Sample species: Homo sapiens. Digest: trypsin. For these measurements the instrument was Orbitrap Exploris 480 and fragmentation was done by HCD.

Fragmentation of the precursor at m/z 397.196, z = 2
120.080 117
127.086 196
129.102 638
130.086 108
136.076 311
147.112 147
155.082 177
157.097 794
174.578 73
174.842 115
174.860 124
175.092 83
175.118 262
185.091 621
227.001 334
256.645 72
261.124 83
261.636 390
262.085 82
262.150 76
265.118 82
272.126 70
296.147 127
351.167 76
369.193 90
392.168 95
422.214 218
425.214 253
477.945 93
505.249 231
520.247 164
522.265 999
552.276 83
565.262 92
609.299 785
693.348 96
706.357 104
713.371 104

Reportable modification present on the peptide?
No reportable modification.

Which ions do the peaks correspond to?
136.076 = immonium Y | 157.097 = a2 | 175.118 = y1 | 185.091 = b2 | 261.124 = internal PY | 261.636 = y4²⁺ | 262.150 = y2 | 272.126 = b3 | 296.147 = y5-H2O²⁺ | 351.167 = b4-H2O | 425.214 = y3 | 522.265 = y4 | 609.299 = y5 | 706.357 = y6

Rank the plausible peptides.
SPSPYSR - 99%

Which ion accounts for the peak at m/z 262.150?
m/z 262.150 is y2: the last 2 residues (SR), charge 1+.

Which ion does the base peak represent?
mz=522.265; ion=y4; description=the last 4 residues (PYSR), charge 1+

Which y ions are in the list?
y1, y2, y3, y4, y5 and y6.